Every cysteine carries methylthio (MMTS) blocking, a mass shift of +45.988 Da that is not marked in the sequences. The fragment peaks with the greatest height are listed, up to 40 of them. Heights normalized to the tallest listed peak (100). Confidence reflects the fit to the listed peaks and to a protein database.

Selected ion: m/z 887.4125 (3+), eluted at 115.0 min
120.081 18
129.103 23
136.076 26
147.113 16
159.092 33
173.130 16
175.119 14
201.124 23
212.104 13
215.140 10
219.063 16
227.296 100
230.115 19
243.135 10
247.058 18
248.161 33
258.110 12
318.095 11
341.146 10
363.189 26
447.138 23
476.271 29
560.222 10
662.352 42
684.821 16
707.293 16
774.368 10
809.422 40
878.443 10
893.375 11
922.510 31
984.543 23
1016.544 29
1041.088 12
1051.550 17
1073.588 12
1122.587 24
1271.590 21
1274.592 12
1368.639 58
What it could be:
* LSSSTTQEQTQTPCAELFWIDTK (confidence 99%)
PTMs: only the fixed ones | Formula: C114H178N28O41S2 | Error: +0.4 ppm | Cleavages seen: 12 of 22 | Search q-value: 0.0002 | Order not shown by the fragments: L1-S2, S3-T12
Fragment assignments: 120.081 Imm-F, 129.103 y1-H2O, 147.113 y1, 159.092 Imm-W, 173.130 a2, 201.124 b2, 212.104 int. TQ-H2O, 215.140 int. EL-CO, 219.063 int. PC-CO, 230.115 int. TQ, 243.135 int. EL, 247.058 int. PC, 248.161 y2, 258.110 int. QE, 318.095 int. PCA, 363.189 y3, 447.138 int. PCAE, 476.271 y4, 560.222 int. PCAEL, 662.352 y5, 684.821 y11(2+), 707.293 int. PCAELF, 809.422 y6, 922.510 y7, 1051.550 y8, 1122.587 y9, 1271.590 y10, 1274.592 b12-H2O, 1368.639 y11

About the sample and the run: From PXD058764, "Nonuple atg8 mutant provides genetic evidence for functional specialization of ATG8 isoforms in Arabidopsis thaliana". Sample species: Arabidopsis thaliana. Experimental condition: strain: Col-0; material: seedlings, 7-day-old; extract: streptavidin pull-down of biotinylated proteins, on-bead trypsin digest. Cleaved with trypsin. How were the spectra acquired? On Orbitrap Exploris 480, using HCD.